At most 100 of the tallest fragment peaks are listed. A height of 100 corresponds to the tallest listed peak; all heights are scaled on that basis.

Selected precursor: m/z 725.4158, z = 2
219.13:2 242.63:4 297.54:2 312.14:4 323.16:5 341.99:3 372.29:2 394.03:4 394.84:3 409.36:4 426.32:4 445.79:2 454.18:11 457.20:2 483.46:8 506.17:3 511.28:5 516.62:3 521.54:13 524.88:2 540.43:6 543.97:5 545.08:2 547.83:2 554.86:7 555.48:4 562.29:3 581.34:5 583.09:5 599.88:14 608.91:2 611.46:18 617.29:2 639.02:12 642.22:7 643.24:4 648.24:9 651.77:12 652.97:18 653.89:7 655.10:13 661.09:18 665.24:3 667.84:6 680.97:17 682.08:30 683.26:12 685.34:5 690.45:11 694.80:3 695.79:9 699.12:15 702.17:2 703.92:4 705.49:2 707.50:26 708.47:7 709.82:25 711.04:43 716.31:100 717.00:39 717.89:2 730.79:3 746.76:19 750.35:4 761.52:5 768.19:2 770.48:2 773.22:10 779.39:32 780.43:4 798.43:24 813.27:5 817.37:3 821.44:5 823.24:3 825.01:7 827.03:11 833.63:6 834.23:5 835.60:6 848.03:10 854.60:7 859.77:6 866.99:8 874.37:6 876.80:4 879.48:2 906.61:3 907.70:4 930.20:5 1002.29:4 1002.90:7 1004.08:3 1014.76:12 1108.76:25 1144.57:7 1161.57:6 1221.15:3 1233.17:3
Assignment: EVLSNKPAKGHAAK
Confidence: 0.99
Competing matches: -
Molecular formula: C63H108N20O19 | Theoretical neutral mass: 1448.8100 Da | Explained intensity: 32% | Bonds covered: 9 of 13 | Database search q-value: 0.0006 | Source protein: Large ribosomal subunit protein uL3 (rplC, A0A2T5IPA3) | Residues: 58-71 | Precursor neutral mass: 1448.817 Da | Order not shown by the fragments: V2-L3, S4-N5, A12-K14
Peak assignments: 426.32 -> y4, 454.18 -> y9++, 483.46 -> y5, 611.46 -> y6, 661.09 -> y13++, 682.08 -> y7, 683.26 -> y7 isotope, 716.31 -> precursor-H2O++, 750.35 -> b7-H2O, 779.39 -> y8, 780.43 -> y8 isotope, 821.44 -> b8-H2O, 907.70 -> y9, 1108.76 -> y11, 1144.57 -> b11-NH3, 1161.57 -> b11

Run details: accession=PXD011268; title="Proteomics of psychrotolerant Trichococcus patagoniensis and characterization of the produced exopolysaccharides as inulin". Sample organism: Trichococcus patagoniensis. The sample: strain: DSM 18806T; material: cells; treatment: growth at 30 °C; extract: French press lysate, in-gel tryptic digest; fraction: gel slice d. Peptides were generated by digestion with trypsin. Instrument: LTQ Orbitrap; fragmentation: CID. Low-resolution MS/MS; allow 0.5 m/z on fragment masses.